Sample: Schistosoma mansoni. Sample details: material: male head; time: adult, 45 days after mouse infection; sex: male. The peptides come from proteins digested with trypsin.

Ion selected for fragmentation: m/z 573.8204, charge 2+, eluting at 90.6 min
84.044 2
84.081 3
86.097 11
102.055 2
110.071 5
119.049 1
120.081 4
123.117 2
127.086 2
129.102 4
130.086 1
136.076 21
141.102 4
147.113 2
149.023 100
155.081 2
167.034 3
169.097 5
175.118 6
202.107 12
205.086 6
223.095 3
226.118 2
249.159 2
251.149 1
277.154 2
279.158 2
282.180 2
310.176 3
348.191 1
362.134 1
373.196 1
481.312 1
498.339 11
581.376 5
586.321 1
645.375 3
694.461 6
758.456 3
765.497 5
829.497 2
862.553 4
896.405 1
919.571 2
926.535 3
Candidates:
- YGPALM(ox)PILR	very strong
Modified residues: oxidation on M6 | Error: -0.4 ppm | Matched intensity: 32% | Precursor neutral mass: 1145.626 Da | Residues whose order the peaks leave open: Y1-P3, P7-L9
Ion assignments: imm(Y) 136.076; y4 498.339; imm(L/I) 86.097; y1 175.118; y6-CH4SO 694.461; y7-CH4SO 765.497; y5-CH4SO 581.376; y8-CH4SO 862.553; y5 645.375; y6 758.456; int. GPA 226.118; y9-CH4SO 919.571; y7 829.497; int. PAL 282.180; y4-NH3 481.312